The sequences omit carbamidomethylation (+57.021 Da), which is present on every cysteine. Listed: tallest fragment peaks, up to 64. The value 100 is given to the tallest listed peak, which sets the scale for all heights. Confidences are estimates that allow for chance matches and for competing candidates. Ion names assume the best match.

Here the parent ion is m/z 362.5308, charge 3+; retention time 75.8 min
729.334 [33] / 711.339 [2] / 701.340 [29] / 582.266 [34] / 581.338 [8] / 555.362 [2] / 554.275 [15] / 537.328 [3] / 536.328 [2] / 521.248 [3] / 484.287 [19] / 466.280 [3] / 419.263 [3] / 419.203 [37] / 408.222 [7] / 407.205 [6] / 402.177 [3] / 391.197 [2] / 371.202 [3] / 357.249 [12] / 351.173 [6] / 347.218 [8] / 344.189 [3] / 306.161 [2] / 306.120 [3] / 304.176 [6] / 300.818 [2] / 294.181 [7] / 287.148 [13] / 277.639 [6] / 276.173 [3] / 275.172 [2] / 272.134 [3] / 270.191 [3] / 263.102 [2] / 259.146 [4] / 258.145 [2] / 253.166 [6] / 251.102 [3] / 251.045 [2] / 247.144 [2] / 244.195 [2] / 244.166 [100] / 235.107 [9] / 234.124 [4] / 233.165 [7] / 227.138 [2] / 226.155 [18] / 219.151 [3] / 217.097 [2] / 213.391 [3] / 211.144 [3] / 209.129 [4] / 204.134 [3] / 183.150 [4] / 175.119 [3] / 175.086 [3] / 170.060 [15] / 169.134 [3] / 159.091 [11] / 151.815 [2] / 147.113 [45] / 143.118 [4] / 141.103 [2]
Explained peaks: y2 244.166 | y1 147.113 | b3 419.203 | b4 582.266 | b5 729.334 | a5 701.340 | y2-H2O 226.155 | a4 554.275 | b2-NH3 287.148 | y3 357.249 | b2 304.176 | int IP-CO 183.150 | b3-NH3 402.177 | int RD 272.134 | int IP 211.144 | y2-NH3 227.138
Rank 1: FRDYFIPK
Confidence: very high
PTMs: none
Formula: C54H76N12O12
Monoisotopic mass: 1084.5706 Da
Matched intensity: 63%
Backbone bonds with an ion: 6 of 7
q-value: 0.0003
Observed mass: 1084.571 Da

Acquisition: The sample was obtained from Rattus norvegicus. Experimental condition: strain: Sprague-Dawley; material: liver; treatment: disulfiram; dose: 100 mg/kg body weight; medium: standard diet; time: 12 weeks. Proteolysis: trypsin. How were the spectra acquired? On Q Exactive, using HCD.